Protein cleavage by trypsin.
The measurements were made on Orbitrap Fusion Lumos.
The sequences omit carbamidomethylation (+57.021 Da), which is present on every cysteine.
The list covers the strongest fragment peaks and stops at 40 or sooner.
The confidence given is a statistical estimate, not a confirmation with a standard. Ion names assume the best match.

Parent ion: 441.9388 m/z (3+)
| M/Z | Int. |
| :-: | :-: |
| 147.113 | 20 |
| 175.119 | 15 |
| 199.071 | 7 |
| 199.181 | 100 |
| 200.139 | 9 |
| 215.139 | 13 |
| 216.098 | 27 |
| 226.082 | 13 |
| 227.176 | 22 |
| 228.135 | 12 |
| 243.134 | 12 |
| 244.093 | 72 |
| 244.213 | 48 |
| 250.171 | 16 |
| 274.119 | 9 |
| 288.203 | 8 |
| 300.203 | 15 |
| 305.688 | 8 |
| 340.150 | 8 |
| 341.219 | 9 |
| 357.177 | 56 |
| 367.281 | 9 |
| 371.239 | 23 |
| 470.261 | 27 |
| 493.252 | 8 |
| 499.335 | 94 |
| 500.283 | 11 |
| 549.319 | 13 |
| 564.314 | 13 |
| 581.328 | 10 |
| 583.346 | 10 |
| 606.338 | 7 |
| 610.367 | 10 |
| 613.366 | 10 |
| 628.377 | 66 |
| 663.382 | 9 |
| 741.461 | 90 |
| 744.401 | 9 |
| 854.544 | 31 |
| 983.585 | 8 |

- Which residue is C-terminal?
  The residue is lysine (K).

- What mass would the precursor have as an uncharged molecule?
  M = (m/z − 1.00728) × 3 = 1322.795 Da.

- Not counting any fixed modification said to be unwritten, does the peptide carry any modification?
  No modifications to list.

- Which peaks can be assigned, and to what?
  147.113,y1
199.181,a2
200.139,internal-IN-CO
215.139,internal-EI-CO
216.098,internal-NE-CO
226.082,internal-NE-H2O
227.176,b2
228.135,internal-IN
243.134,internal-EI
244.093,internal-NE
250.171,y4++
305.688,y5-H2O++
341.219,b3
357.177,internal-INE
470.261,b4
499.335,y4
549.319,y9++
583.346,b5
610.367,y5-H2O
628.377,y5
741.461,y6
854.544,y7
983.585,y8

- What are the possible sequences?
  1. LINEIIEPVRK 0.99